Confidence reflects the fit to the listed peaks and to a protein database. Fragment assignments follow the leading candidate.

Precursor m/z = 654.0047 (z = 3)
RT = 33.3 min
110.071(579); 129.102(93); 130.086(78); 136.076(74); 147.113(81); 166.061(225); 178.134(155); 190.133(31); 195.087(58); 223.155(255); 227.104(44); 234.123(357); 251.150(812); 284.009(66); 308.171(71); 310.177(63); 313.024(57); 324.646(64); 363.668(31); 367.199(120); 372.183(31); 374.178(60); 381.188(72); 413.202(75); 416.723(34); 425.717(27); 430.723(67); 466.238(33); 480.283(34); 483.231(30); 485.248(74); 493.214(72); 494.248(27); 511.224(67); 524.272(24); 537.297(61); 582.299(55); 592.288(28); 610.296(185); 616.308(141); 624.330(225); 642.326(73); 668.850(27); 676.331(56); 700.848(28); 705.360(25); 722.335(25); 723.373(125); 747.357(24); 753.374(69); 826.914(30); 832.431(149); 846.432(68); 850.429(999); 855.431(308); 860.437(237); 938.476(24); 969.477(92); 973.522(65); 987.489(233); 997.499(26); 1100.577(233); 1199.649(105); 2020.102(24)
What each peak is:
110.071  Imm-H
129.102  y1-H2O
130.086  y1-NH3
136.076  Imm-Y
147.113  y1
195.087  int HG
223.155  a2
227.104  int PE
251.150  b2
308.171  b3
310.177  y2
367.199  y3
372.183  b8-H2O^2+
381.188  b8^2+
425.717  y8^2+
430.723  b9^2+
466.238  b5
480.283  y4
485.248  y9-H2O^2+
494.248  y9^2+
537.297  y5
616.308  y18^3+
624.330  y6
668.850  b13^2+
753.374  y7
826.914  y16^2+
832.431  y8-H2O
846.432  y17-H2O^2+
850.429  y8
855.431  y17^2+
860.437  b9
969.477  y9-H2O
973.522  b10
987.489  y9
1100.577  y10
1199.649  y11
ID: LHGSAASHVLHPESGLGYK
Probability correct: 99%
Mods: none; Share of listed intensity explained: 74%; Order taken from the database: S4-A5, A6-H8

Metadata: Sample from Homo sapiens. For digestion, trypsin was used. These are HCD spectra.